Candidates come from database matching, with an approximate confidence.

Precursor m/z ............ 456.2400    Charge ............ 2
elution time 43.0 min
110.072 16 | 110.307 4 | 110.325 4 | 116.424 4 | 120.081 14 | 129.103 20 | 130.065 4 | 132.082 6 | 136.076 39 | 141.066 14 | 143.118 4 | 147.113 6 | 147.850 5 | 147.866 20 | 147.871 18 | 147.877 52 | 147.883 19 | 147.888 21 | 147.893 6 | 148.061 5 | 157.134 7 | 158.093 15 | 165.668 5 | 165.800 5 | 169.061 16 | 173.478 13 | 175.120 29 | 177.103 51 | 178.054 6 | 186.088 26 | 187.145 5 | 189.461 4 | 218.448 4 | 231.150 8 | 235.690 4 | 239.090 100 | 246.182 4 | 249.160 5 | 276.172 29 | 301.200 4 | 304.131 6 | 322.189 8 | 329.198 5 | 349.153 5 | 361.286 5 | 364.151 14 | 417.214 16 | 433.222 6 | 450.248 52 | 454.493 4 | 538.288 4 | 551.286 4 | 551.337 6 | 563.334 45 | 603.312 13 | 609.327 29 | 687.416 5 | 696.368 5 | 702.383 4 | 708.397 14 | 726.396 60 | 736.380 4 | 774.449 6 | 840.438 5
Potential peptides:
#1 ANYIQFR (near certain)
PTMs: none | Chemical formula: C42H62N12O11 | Precursor error: -0.7 ppm | Explained intensity: 34% | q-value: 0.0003 | Protein's organism: Nitratidesulfovibrio vulgaris | Observed mass: 910.465 Da
Peaks accounted for: {"immonium F": 120.081, "immonium Y": 136.076, "a2": 158.093, "b2-NH3": 169.061, "y1": 175.120, "b2": 186.088, "y2": 322.189, "b3": 349.153, "y3-NH3": 433.222, "y3": 450.248, "y4": 563.334, "y5": 726.396, "y6": 840.438}

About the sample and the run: The sample material stems from Nitratidesulfovibrio vulgaris str. Hildenborough. The study examines how the sulfonamide antibiotic sulfamethoxazole (SMX) affects the physiology and proteome of the sulfate-reducing bacterium Nitratidesulfovibrio vulgaris Hildenborough, which transforms SMX anaerobically. Triplicate cultures grown on hydrogen plus acetate with sulfate, with or without 100 µM SMX, and SMX cultures grown with lactate and sulfate were harvested in stationary phase for label-free shotgun proteomics. Experimental condition: strain: Hildenborough DSM 644; material: whole cell pellet; treatment: no sulfamethoxazole; dose: 0 µM; medium: hydrogen, acetate, sulfate; time: day 31, late stationary phase; extract: tryptic digest of crude extract. The protease used was trypsin. Which instrument and fragmentation? Orbitrap Fusion and HCD.